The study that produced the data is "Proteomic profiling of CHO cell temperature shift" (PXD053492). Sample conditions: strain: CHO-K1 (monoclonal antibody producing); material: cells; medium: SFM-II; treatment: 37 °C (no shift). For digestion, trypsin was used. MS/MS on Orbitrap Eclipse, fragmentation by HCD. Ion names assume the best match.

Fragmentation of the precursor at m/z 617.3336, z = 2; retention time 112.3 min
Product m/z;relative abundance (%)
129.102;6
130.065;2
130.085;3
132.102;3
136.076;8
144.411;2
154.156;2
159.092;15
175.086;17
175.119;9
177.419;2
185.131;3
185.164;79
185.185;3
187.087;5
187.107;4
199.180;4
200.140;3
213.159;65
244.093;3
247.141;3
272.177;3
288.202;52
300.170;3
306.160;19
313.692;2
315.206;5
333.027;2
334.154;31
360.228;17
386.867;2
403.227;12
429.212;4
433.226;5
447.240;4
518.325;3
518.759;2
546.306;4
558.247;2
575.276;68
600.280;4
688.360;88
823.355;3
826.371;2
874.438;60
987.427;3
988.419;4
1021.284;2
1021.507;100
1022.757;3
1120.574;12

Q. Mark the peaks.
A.
- 1021.507: y8+
- 688.360: y6+
- 185.164: a2+
- 575.276: y5+
- 213.159: b2+
- 874.438: y7+
- 288.202: y2+
- 334.154: internal FW
- 306.160: internal FW-CO
- 360.228: b3+
- 159.092: immonium W
- 1120.574: y9+
- 403.227: y3+
- 175.119: y1+
- 429.212: y7-NH3++
- 546.306: b4+
- 447.240: internal FWL
- 300.170: internal WL
- 247.141: internal VF
- 558.247: y5-NH3+

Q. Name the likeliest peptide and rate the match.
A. IVFWLGDDLR
Posterior probability: 0.99